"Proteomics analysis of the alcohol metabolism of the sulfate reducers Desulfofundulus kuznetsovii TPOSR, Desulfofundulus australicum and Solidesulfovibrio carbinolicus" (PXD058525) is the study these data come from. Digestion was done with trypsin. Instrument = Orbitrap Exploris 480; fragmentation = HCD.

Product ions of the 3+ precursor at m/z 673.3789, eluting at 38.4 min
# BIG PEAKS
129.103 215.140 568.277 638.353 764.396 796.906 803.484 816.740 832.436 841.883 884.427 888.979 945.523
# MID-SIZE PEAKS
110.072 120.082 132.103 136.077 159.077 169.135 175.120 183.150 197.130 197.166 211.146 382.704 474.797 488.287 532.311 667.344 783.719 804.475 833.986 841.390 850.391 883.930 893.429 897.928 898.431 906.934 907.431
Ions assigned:
- y1 +R, 175.120
- y7(2+), 474.797
- y8(2+) +D, 532.311
- y10(2+) +PD, 638.353
- y13(2+) +TTD, 796.906
- y14(2+) +A, 832.436
- y15(2+) +L, 888.979
- y16(2+) +L, 945.523
- b3-18(2+), 169.135
- imm F, 120.082
Likeliest peptide: KLLATTDPDDLFLMLRR (prob. 0.99)
Molecular formula: C90H152N24O26S; Matched intensity: 33%; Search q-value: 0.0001; Protein match: Type I-E CRISPR-associated protein Cse2/CasB (casB, A0A4V0YQM2); Location: 176-192